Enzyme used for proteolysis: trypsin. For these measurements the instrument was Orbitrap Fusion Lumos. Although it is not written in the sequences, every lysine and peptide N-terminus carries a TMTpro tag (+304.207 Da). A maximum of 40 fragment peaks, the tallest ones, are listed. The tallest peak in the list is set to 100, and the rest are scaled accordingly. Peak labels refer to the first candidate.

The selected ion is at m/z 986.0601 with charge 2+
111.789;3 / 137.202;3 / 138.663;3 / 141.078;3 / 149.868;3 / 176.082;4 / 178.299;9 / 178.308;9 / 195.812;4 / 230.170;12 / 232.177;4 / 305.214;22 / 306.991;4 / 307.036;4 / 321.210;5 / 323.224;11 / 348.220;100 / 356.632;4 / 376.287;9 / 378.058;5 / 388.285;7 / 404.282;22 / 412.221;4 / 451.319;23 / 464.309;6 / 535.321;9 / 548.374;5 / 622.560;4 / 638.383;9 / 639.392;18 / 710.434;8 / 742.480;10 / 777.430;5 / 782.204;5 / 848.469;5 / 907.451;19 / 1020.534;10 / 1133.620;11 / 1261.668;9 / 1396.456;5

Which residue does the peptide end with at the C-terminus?
It is lysine (K).

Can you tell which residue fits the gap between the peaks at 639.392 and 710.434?
Taking the difference yields 71.042, in agreement with alanine (A), residue mass 71.037.

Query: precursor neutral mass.
1970.106 Da; that is (m/z − 1.00728) times 2.

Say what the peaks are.
305.21 whole tag, 376.29 a1, 404.28 b1, 451.32 y1, 535.32 b2, 639.39 y3, 710.43 y4, 907.45 b5, 1020.53 b6, 1133.62 b7, 1261.67 b8

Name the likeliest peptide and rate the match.
VMENELIQASTK
Match confidence: 99%

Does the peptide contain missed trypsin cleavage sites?
No site was missed.

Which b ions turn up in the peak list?
b1, b2, b5, b6, b7 and b8.